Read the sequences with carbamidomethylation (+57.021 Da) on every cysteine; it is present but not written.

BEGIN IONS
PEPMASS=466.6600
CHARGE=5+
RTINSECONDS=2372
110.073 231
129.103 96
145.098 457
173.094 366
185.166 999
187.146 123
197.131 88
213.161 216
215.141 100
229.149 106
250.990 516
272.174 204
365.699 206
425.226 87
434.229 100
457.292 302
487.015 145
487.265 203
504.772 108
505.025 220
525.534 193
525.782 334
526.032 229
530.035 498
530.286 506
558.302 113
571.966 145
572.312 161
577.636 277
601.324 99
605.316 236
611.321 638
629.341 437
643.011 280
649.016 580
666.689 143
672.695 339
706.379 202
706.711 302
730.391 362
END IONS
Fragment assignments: [(272.174, "y2"), (457.292, "y4"), (229.149, "y4++"), (629.341, "y6"), (730.391, "y7"), (365.699, "y7++"), (434.229, "y8++"), (577.636, "y15+++"), (611.321, "y16+++"), (649.016, "y17+++"), (672.695, "y18+++"), (706.379, "y19+++"), (213.161, "b2"), (425.226, "y8-H2O++"), (185.166, "a2"), (145.098, "internal TA-CO"), (173.094, "internal TA"), (187.146, "internal IT-CO"), (197.131, "internal IT-H2O"), (215.141, "internal IT"), (110.073, "immonium H"), (706.711, "y19+++ isotope")]
Likeliest peptide: VITALTHRPWSLSHTGDGKPR
Match confidence: 99%
Calculated monoisotopic mass: 2328.2451 Da
Precursor mass error: +7.9 ppm
Matched intensity: 61%
Cleavages seen: 10 of 20
Protein match: Glycerophosphodiester phosphodiesterase 1 (GDE1, Q9NZC3)
Residues: 220-240

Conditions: This sample is of Homo sapiens origin. Which fragmentation method? HCD.